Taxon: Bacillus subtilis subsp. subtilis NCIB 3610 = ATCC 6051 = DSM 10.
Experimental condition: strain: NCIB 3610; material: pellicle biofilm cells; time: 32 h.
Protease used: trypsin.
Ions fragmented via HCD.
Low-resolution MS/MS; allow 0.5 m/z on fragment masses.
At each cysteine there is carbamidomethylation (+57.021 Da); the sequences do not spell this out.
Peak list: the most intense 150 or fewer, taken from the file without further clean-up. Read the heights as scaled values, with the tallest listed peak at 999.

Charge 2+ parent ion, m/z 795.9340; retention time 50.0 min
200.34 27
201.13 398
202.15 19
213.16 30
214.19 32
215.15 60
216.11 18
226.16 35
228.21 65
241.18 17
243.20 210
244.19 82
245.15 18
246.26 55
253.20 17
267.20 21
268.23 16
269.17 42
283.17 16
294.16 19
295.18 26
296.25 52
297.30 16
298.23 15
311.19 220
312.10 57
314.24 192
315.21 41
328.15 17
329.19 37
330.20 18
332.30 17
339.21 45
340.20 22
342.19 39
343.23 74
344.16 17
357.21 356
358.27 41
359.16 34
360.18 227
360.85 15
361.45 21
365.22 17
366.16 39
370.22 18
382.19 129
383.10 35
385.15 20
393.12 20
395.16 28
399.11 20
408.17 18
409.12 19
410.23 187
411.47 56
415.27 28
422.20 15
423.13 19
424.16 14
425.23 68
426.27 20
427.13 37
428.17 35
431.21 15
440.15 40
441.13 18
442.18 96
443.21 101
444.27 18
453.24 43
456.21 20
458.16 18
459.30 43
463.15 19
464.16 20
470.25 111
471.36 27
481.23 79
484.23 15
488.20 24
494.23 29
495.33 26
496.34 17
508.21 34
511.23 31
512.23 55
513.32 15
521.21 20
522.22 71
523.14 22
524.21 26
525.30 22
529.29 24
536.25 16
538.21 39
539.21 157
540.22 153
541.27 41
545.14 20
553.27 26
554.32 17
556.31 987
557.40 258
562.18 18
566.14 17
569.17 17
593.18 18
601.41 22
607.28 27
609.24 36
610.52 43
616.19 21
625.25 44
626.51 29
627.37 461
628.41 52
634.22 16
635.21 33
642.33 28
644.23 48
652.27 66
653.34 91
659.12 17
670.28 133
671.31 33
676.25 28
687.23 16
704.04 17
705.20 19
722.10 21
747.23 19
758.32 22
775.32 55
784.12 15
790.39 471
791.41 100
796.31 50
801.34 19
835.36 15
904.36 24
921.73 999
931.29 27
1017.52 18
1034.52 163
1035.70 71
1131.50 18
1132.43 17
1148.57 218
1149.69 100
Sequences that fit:
1. TVLENIMYAPVNVK (confidence 99%)
Theoretical neutral mass: 1589.8487 Da; Backbone bonds with an ion: 11 of 13; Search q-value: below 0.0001; Taxon: Bacillus subtilis
Assignments:
b2 201.13
y2 246.26
b3-18 296.25
b3 314.24
y3-18 342.19
y3 360.18
a4 415.27
b4-18 425.23
b4-18 13C 426.27
y4-17 442.18
b4 443.21
b4 13C 444.27
y4 459.30
a5 529.29
b5-18 539.21
y5 556.31
y6 627.37
y6 13C 628.41
a6 642.33
b6-18 652.27
b6-17 653.34
b6 670.28
b6 13C 671.31
y7 790.39
y7 13C 791.41
y9 1034.52
y9 13C 1035.70
y10 1148.57
y10 13C 1149.69